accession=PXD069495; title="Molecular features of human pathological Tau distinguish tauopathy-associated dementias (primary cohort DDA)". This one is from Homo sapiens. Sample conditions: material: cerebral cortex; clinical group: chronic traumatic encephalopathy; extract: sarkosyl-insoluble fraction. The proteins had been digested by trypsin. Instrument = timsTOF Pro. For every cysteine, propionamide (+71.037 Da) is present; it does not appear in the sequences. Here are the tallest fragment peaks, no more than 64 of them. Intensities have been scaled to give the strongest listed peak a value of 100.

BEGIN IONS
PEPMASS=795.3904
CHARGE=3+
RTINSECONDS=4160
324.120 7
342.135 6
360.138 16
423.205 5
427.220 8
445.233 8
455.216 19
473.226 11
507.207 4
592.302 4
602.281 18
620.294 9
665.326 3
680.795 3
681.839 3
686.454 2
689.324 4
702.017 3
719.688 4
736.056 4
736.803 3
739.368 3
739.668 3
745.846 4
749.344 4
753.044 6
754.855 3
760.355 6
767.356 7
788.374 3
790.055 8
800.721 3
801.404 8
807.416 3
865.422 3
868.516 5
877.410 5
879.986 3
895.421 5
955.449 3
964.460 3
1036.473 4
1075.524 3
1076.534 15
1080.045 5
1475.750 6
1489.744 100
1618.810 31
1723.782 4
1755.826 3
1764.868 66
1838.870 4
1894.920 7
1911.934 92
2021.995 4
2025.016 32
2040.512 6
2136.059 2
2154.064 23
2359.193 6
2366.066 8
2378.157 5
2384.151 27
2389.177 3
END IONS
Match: ETEIFFQPSQGYRPPPFSEK
Confidence: probable, 90%
Modified residues: none
Elemental formula: C111H158N26O33
Calculated monoisotopic mass: 2383.1485 Da
Cleavages seen: 8 of 19
Organism: Homo sapiens
Observed mass: 2383.149 Da
Stretches of unproven order: E1-T2, P8-R13, P14-F17, S18-K20
Marked peaks:
801.404	y7
1489.744	y13
1764.868	y15
1911.934	y16
2025.016	y17
2154.064	y18
360.138	b3
473.226	b4
620.294	b5
767.356	b6
895.421	b7
2021.995	b17
1894.920	y16-NH3
2136.059	y18-H2O
342.135	b3-H2O
455.216	b4-H2O
602.281	b5-H2O
749.344	b6-H2O
877.410	b7-H2O
739.368	a6
2384.151	precursor
423.205	int FFQ